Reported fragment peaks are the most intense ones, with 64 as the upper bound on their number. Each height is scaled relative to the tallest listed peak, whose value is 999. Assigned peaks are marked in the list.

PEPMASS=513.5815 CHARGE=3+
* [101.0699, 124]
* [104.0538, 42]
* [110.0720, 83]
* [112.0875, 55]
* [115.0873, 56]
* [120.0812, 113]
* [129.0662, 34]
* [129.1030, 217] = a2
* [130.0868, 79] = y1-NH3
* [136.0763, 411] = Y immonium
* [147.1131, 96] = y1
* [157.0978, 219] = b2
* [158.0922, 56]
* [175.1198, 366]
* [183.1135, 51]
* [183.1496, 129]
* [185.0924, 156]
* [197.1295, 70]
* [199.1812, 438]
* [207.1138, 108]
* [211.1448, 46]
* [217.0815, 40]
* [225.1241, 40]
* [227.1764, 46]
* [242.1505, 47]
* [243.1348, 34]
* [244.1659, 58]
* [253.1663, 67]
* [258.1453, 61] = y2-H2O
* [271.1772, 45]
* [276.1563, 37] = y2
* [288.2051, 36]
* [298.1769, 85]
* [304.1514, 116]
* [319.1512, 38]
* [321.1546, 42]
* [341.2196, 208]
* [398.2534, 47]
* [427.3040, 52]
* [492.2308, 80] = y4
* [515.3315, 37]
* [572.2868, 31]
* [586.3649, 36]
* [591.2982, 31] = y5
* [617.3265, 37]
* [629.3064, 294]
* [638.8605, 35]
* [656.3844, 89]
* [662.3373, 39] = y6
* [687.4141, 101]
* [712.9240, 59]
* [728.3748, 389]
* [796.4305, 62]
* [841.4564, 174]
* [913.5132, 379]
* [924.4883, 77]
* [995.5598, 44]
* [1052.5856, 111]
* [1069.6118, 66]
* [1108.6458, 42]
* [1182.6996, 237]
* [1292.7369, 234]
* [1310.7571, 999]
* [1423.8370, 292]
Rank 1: GVIEYDAEAVSEEK
Reliability: probable, 90%
Mods: none; Chemical formula: C66H103N15O27; Monoisotopic mass: 1537.7148 Da; Share of listed intensity explained: 16%; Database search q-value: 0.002; Protein match: Probable transcriptional regulatory protein HMPREF9195_01313 (HMPREF9195_01313, A0AA87TEU5); Residues: 138-151
Probable second peptide in the scan: LIQLRPETAQVLR [z=3] - y1 = 175.12, b2 = 227.18, y2 = 288.21, y4 = 515.33, y5 = 586.36, y6 = 687.41, y8 = 913.51, y9 = 1069.61, y10 = 1182.70, y11 = 1310.76, y12 = 1423.84

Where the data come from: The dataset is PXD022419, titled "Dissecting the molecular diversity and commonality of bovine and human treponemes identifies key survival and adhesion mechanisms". Recorded for this sample: material: cell pellet. Proteins were cut into peptides with trypsin. Spectrometer: Q Exactive.